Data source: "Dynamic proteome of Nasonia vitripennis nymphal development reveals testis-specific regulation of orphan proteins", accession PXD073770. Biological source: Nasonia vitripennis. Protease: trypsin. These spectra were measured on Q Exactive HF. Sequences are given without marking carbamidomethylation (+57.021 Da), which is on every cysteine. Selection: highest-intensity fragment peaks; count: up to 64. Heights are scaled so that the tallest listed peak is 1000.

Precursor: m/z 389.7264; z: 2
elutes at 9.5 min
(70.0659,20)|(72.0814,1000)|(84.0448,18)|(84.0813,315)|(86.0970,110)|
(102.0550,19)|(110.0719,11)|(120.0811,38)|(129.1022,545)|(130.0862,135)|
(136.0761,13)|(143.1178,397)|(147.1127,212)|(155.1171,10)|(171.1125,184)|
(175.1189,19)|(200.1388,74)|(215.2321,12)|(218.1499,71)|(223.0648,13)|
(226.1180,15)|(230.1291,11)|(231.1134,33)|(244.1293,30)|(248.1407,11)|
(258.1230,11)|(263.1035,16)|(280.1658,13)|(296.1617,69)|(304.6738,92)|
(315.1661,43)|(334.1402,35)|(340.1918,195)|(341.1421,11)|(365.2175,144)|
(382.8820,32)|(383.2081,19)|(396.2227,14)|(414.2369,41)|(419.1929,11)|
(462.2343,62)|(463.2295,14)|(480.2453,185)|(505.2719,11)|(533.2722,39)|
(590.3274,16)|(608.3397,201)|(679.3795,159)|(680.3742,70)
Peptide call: VAKDFAK
Probability: 99%
PTMs: none | Error: -0.3 ppm | Intensity explained: 89% | Protein: Protein disulfide-isomerase (A0A7M7G183) | Protein positions: 283-289 | Observed mass: 777.438 Da | Order not shown by the fragments: none
Fragment annotation:
m/z 72.0814: imm V
m/z 84.0813: imm K-NH3
m/z 120.0811: imm F
m/z 129.1022: y1-H2O
m/z 130.0862: y1-NH3
m/z 143.1178: a2
m/z 147.1127: y1
m/z 171.1125: b2
m/z 200.1388: y2-H2O
m/z 218.1499: y2
m/z 244.1293: KD internal
m/z 263.1035: DF internal
m/z 296.1617: y5-NH3(2+)
m/z 304.6738: y5(2+)
m/z 315.1661: AKD internal
m/z 334.1402: DFA internal
m/z 340.1918: y6(2+)
m/z 365.2175: y3
m/z 396.2227: b4-H2O
m/z 414.2369: b4
m/z 462.2343: y4-H2O
m/z 480.2453: y4
m/z 590.3274: y5-H2O
m/z 608.3397: y5
m/z 679.3795: y6